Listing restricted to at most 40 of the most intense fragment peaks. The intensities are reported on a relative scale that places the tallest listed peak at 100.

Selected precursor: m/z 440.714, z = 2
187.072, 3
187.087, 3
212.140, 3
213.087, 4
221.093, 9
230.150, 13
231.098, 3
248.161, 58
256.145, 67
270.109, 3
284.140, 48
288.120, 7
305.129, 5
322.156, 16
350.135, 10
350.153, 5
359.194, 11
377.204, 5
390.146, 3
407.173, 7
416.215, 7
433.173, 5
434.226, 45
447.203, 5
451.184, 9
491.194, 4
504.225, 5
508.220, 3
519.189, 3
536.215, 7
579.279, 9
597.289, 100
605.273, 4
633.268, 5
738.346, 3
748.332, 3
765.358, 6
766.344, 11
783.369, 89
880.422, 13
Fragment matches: 597.289 = y5; 783.369 = y6; 256.145 = a2; 248.161 = y2; 284.140 = b2; 434.226 = y4; 322.156 = internal-WY-CO; 880.422 = parent; 230.150 = y2-H2O; 766.344 = y6-NH3; 359.194 = y3-H2O; 350.135 = internal-YGE; 579.279 = y5-H2O; 221.093 = internal-YG; 451.184 = internal-YGET; 288.120 = internal-GET; 407.173 = internal-WYG; 536.215 = internal-WYGE; 416.215 = y4-H2O; 765.358 = y6-H2O; 377.204 = y3; 350.153 = internal-WY; 447.203 = b3; 504.225 = b4; 633.268 = b5; 605.273 = a5; 213.087 = internal-ET-H2O; 270.109 = internal-GET-H2O; 231.098 = internal-ET; 187.072 = internal-GE
Potential peptides:
* PWYGETK 0.99
Monoisotopic mass: 879.4127 Da
Bond coverage: 5 of 6
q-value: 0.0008
From protein: Urea amidolyase (DUR1,2, P32528)
Protein positions: 272-278
Observed mass: 879.413 Da
Peptide ends: one end was not made by the enzyme

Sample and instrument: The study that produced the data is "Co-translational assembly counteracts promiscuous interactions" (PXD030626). Organism: Saccharomyces cerevisiae. The sample: material: affinity pull-down eluate. The digest was prepared with trypsin. The mass spectrometer was Orbitrap Fusion Lumos. These are deconvoluted peaks, so an ion of higher charge, the precursor included, can appear at its 1+ m/z.